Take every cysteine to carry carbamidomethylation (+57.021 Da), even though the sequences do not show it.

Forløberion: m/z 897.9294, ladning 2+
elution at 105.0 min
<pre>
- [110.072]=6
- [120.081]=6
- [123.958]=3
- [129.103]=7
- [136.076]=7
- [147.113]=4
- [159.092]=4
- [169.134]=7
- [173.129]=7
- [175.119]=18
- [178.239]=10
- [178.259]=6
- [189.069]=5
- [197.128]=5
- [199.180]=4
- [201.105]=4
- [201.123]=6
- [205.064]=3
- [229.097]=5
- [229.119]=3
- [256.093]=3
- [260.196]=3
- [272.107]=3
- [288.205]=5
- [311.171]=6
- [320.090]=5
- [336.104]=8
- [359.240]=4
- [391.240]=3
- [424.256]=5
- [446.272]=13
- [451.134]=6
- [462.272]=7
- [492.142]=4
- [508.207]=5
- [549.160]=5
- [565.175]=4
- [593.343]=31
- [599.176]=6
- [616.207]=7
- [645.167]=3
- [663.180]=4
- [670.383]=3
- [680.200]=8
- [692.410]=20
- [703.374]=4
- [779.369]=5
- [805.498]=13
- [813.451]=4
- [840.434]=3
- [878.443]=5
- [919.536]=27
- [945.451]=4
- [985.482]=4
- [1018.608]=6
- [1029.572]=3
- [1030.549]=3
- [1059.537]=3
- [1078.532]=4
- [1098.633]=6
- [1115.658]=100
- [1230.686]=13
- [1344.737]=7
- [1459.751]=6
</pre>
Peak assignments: {"175.119": "y1", "288.205": "y2", "359.240": "y3", "446.272": "y4", "593.343": "y5", "692.410": "y6", "805.498": "y7", "919.536": "y8", "1018.608": "y9", "1115.658": "y10", "1230.686": "y11", "1344.737": "y12", "1459.751": "y13", "189.069": "b2", "336.104": "b3", "451.134": "b4", "565.175": "b5", "680.200": "b6", "1098.633": "y10-NH3", "272.107": "b3-CH4SO", "616.207": "b6-CH4SO", "663.180": "b6-NH3", "169.134": "internal PV-CO", "197.128": "internal PV", "205.064": "internal GM(+15.99)", "311.171": "internal PVN", "320.090": "internal GM(+15.99)D", "424.256": "internal PVNL", "492.142": "internal M(+15.99)DND", "120.081": "immonium F"}
Match: MGM(+15.99)DNDPVNLVFSAIR
Conf.: 70%
Also possible: M(+15.99)GMDNDPVNLVFSAIR, 30%
These differ only in where the modification sits.
Neutral mass: 1793.844 Da

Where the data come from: organism=Moorella thermoacetica ATCC 39073. Experimental condition: strain: ATCC 39073. Digestion protease: trypsin. Instrument = Orbitrap Fusion Lumos; fragmentation = HCD.